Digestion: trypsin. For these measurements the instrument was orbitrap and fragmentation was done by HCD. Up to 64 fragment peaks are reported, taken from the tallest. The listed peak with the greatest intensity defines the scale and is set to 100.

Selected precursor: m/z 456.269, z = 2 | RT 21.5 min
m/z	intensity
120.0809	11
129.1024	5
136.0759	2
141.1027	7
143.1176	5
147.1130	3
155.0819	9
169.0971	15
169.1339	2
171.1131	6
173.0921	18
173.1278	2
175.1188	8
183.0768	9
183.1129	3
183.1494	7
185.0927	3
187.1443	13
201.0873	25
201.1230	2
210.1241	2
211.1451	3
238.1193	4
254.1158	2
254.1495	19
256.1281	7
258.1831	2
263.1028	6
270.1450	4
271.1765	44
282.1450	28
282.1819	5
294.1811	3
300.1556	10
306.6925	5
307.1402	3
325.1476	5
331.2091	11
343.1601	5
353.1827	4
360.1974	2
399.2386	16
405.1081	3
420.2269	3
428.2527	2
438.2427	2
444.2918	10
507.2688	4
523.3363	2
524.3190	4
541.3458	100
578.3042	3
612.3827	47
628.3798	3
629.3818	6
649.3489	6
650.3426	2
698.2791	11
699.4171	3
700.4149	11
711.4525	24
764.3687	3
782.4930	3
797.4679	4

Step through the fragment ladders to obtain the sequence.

The 2+ precursor ion, m/z 456.269, has neutral mass 910.523 Da.

Reading from the C-terminal end, the y series starts at water plus a proton (19.018):
y1 175.1188: +156.1010 = R
y? 331.2091: +156.0903 = tentatively R, or G + V, order unknown
y? 444.2918: +113.0827 = L/I
y? 541.3458: +97.0540 = P
y? 612.3827: +71.0369 = A
y? 711.4525: +99.0698 = V
y? 782.4930: +71.0405 = A
Going from the last y ion to the whole peptide (MH+): 129.04 = E

b ladder from the N-terminus, baseline proton = 1.007:
b2 201.0873: +200.0800 = tentatively A + E, order unknown
b3 300.1556: +99.0683 = V

The steps fix EAVAPL{156.0903}R, where a mass stands for residues that they leave open. Leu and Ile weigh the same, so both are written L.

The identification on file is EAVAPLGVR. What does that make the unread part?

GV weighs 156.090, for the gap of 156.0903.
The peptide's calculated mass is 910.524 Da.

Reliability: almost certain
Peak labels: y(1)+ (175.12), y(3)+ (331.21), y(4)+ (444.29), y(5)+ (541.35), y(5)++ (271.18), y(6)+ (612.38), y(6)++ (306.69), y(7)+ (711.45), y(8)+ (782.49), b(2)+ (201.09), b(3)+ (300.16), y(5)-NH3+ (524.32), b(2)-H2O+ (183.08), b(3)-H2O+ (282.15), b(4)-H2O+ (353.18), a(2)+ (173.09), AP-CO internal (141.10), AV-CO internal (143.12), AP internal (169.10), AV internal (171.11), PL-CO internal (183.15), PL internal (211.15), APL internal (282.18)